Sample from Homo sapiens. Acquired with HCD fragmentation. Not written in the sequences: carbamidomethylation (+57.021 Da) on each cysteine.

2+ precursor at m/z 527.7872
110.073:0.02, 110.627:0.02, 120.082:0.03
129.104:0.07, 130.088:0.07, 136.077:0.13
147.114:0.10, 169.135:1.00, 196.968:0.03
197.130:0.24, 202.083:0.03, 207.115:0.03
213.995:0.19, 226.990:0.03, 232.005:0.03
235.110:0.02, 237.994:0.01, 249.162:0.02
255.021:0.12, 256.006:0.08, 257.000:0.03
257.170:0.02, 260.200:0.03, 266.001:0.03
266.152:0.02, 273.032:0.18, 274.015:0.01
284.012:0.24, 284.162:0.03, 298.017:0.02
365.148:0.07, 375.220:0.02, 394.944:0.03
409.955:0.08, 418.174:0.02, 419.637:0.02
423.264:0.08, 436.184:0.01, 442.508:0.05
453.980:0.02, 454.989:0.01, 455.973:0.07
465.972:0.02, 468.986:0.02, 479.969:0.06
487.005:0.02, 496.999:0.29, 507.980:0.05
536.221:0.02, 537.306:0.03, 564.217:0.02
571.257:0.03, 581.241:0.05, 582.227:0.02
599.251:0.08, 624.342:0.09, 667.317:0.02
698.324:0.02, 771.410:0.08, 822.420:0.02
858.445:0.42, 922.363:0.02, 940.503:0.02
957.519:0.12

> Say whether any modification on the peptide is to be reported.
None to report.

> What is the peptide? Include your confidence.
PVSFSNYLK
Confidence in the match: confident, 99%

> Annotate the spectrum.
immonium F 120.082, y1-H2O 129.104, y1-NH3 130.088, immonium Y 136.077, y1 147.114, a2 169.135, b2 197.130, internal SN 202.083, internal SF-CO 207.115, internal SF 235.110, y2 260.200, b3-H2O 266.152, b3 284.162, internal SNY 365.148, y3 423.264, internal SFSN 436.184, y4 537.306, y5 624.342, y6 771.410, y7 858.445, y8 957.519

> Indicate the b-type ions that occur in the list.
b2 and b3.

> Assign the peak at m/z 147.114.
Identity of m/z 147.114: y1 - the last residue (K), charge 1+.